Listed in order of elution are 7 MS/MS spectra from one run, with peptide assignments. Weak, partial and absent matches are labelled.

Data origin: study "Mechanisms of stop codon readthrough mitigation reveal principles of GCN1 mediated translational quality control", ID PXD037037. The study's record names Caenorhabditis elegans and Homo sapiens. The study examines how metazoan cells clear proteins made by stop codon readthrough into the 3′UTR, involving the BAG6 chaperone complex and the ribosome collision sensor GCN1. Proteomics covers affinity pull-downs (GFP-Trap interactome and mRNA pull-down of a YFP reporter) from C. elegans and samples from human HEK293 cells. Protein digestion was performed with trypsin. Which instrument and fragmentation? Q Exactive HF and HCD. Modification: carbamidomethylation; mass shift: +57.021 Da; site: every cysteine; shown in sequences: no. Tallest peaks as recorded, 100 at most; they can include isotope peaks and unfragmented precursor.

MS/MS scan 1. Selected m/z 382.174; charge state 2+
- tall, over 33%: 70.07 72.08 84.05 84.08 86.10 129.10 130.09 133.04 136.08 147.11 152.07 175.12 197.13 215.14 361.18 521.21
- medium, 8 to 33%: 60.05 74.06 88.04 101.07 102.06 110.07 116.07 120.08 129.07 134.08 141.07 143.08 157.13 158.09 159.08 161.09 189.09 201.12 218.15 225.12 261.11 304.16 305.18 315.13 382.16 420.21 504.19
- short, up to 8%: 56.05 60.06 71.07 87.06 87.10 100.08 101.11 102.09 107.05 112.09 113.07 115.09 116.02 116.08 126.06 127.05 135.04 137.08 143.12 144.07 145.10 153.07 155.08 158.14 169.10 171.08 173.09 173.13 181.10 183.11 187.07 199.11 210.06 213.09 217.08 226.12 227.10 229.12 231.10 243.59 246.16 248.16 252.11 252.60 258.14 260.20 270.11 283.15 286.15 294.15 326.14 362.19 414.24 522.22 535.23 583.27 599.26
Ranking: not identified

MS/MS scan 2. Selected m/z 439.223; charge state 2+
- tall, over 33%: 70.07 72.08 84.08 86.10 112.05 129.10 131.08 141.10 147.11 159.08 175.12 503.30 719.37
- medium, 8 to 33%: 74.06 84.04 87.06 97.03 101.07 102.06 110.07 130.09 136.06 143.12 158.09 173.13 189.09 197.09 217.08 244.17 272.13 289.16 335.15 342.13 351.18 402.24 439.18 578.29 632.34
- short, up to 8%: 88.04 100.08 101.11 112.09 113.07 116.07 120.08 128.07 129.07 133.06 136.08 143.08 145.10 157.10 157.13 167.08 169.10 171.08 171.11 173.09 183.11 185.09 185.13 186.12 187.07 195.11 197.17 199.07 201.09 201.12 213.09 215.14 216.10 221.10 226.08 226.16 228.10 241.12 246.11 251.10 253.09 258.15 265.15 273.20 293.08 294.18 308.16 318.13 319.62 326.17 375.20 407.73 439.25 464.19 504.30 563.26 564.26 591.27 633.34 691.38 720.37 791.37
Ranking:
* SASETLNR	95%
Modifications: none | Explained intensity: 38% | Organism: Caenorhabditis elegans
Assigned peaks:
175.12  y1
289.16  y2
402.24  y3
503.30  y4
632.34  y5
719.37  y6
159.08  b2
246.11  b3
158.09  y1-NH3
272.13  y2-NH3
308.16  y5-NH3(2+)
351.18  y6-H2O(2+)
228.10  b3-H2O
131.08  a2
74.06  immonium T
84.04  immonium E-H2O
86.10  immonium L/I
87.06  immonium N
102.06  immonium E
112.09  immonium R-NH3
504.30  y4 M+1
633.34  y5 M+1
720.37  y6 M+1

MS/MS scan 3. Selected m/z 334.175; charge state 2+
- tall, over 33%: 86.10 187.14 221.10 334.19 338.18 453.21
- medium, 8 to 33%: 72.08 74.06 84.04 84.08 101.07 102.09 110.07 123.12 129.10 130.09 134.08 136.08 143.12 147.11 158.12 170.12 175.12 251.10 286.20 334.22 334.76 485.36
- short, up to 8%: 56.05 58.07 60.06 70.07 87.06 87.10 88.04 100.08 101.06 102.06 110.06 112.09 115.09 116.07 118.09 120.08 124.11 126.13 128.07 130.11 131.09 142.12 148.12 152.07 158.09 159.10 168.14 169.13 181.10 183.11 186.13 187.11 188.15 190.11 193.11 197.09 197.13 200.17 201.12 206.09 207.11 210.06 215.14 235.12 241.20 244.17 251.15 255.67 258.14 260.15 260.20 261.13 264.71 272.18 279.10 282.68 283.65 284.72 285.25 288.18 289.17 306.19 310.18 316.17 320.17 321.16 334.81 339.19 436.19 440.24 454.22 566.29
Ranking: no reliable match

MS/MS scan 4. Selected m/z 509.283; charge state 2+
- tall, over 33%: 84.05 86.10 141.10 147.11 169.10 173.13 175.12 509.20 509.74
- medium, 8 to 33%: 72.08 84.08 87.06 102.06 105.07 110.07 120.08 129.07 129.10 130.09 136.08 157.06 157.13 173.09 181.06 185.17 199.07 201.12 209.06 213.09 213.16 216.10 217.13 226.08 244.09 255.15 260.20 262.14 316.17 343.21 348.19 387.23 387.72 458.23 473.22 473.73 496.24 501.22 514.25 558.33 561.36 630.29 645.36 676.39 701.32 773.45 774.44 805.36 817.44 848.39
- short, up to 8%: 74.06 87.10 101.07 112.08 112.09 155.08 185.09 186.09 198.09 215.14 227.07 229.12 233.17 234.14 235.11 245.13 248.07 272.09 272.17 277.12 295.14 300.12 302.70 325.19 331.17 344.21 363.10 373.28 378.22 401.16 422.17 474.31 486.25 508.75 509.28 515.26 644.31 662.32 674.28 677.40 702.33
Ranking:
* SIATSPLNSK	80%
Assigned peaks:
147.11  y1
234.14  y2
348.19  y3
558.33  y5
645.36  y6
817.44  y8
201.12  b2
129.10  y1-H2O
130.09  y1-NH3
173.13  a2
74.06  immonium T
84.08  immonium K-NH3
86.10  immonium L/I
87.06  immonium N
87.10  immonium L/I M+1

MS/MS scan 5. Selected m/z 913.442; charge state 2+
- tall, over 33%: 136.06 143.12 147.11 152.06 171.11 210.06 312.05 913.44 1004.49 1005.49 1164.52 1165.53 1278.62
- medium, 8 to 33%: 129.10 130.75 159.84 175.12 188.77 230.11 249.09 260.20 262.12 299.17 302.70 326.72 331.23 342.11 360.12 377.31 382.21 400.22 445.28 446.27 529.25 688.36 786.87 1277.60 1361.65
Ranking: unknown
Some peaks fit a peptide that may have been co-isolated: AVQTM[Oxidation]LCGTSANENAIK, charge 2, m/z 912.44; its peaks: y1 147.11, b2 171.11, y2 260.20, b3 299.17, y3 331.23, b4 400.22, y4 445.28, y6 688.36, y10 1004.49

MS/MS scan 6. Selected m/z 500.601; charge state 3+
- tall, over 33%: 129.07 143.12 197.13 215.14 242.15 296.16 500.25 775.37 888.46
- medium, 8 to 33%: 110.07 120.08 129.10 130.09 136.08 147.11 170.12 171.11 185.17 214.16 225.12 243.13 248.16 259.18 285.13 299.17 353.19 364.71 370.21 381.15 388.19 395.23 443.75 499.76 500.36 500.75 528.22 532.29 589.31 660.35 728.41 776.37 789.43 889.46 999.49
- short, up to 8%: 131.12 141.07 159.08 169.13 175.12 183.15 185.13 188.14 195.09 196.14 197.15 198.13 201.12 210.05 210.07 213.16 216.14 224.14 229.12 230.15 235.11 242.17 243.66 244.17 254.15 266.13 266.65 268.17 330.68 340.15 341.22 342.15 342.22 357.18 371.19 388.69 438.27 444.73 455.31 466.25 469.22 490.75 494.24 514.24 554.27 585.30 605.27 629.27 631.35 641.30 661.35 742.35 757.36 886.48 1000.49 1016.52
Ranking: unassigned

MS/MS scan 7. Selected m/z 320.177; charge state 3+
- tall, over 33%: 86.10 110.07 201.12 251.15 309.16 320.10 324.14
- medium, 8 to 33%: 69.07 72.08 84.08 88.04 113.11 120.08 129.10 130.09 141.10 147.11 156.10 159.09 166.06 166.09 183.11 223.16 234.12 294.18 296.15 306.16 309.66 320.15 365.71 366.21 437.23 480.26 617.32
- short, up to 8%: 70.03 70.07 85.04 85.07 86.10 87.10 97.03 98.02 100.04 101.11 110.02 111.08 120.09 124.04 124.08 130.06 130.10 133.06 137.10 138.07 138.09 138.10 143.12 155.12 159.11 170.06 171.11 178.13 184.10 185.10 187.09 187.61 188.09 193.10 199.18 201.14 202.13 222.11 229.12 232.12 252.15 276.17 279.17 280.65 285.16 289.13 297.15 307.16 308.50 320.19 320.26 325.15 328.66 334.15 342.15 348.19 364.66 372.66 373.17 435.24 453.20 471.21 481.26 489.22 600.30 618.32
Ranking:
* DLLHWFK	90%
Modifications: none | Explained intensity: 67% | Organism: Caenorhabditis elegans
Assigned peaks:
147.11  y1
294.18  y2
480.26  y3
617.32  y4
309.16  y4(2+)
365.71  y5(2+)
229.12  b2
129.10  y1-H2O
130.09  y1-NH3
232.12  y3-NH3(2+)
600.30  y4-NH3
88.04  a1
201.12  a2
223.16  internal-LH-CO
251.15  internal-LH
296.15  internal-HW-CO
306.16  internal-WF-CO
324.14  internal-HW
334.15  internal-WF
437.23  internal-LHW
471.21  internal-HWF
84.08  immonium K-NH3
86.10  immonium L/I
101.11  immonium K
110.07  immonium H
120.08  immonium F
159.09  immonium W
87.10  immonium L/I M+1
111.08  immonium H M+1
130.10  y1-H2O M+1
202.13  a2 M+1
252.15  internal-LH M+1
297.15  internal-HW-CO M+1
307.16  internal-WF-CO M+1
309.66  y4(2+) M+1
325.15  internal-HW M+1
366.21  y5(2+) M+1
481.26  y3 M+1
618.32  y4 M+1